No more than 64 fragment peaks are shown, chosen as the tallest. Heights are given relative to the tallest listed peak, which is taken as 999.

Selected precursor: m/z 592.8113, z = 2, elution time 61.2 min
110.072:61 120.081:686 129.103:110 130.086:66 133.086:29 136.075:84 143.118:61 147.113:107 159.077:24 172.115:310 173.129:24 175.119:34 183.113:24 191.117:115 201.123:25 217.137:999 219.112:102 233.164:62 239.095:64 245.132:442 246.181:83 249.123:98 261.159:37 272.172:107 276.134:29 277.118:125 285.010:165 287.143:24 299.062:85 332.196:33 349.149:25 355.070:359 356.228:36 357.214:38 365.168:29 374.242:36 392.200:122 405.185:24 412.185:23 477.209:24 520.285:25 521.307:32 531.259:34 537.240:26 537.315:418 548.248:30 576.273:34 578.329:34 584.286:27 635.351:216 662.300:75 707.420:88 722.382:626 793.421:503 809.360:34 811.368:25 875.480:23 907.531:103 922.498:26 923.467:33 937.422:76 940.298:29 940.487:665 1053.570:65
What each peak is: y1 147.113, y2 246.181, y3 374.242, y4 521.307, y5 578.329, y6 635.351, y7 722.382, y8 793.421, y9 940.487, y10 1053.570, b2 245.132, b3 392.200, y1-18 129.103, y1-17 130.086, y3-18 356.228, y3-17 357.214, y9-17 923.467, a2 217.137, int(AS) 159.077, int(FA-28) 191.117, int(FA) 219.112, int(LF-28) 233.164, int(LF) 261.159, int(FQ) 276.134, int(LFA) 332.196, int(SGGF) 349.149, immonium F 120.081
Likeliest peptide: MLFASGGFQVK (0.99)
Mods: none
Molecular formula: C55H85N13O14S
Error: +1.8 ppm
Intensity explained: 65%
Cleavages seen: 10 of 10

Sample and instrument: In terms of species, the sample is from Homo sapiens. These are HCD spectra.